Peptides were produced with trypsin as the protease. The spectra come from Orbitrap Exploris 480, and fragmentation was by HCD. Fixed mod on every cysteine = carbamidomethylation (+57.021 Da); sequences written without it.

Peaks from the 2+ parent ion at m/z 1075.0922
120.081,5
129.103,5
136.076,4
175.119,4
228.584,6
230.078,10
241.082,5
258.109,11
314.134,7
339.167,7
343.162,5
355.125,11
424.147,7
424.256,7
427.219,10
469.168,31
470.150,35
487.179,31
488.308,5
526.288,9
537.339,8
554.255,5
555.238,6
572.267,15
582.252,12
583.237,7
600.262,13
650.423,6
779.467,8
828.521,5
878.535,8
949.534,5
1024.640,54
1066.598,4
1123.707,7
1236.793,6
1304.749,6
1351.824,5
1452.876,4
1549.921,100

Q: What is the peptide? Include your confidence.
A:
  QENDIPTDLVPVNLLLEVK [0.99]

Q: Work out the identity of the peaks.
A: 488.308 -> y_4, 828.521 -> y_7, 1024.640 -> y_9, 1123.707 -> y_10, 1236.793 -> y_11, 1351.824 -> y_12, 1452.876 -> y_13, 1549.921 -> y_14, 258.109 -> b_2, 487.179 -> b_4, 600.262 -> b_5, 129.103 -> y_1-H2O, 241.082 -> b_2-NH3, 355.125 -> b_3-NH3, 469.168 -> b_4-H2O, 470.150 -> b_4-NH3, 582.252 -> b_5-H2O, 583.237 -> b_5-NH3, 572.267 -> a_5, 230.078 -> internal-ND, 314.134 -> internal-PTD, 343.162 -> internal-NDI, 424.256 -> internal-PVNL, 427.219 -> internal-DIPT, 526.288 -> internal-PTDLV, 537.339 -> internal-PVNLL, 650.423 -> internal-PVNLLL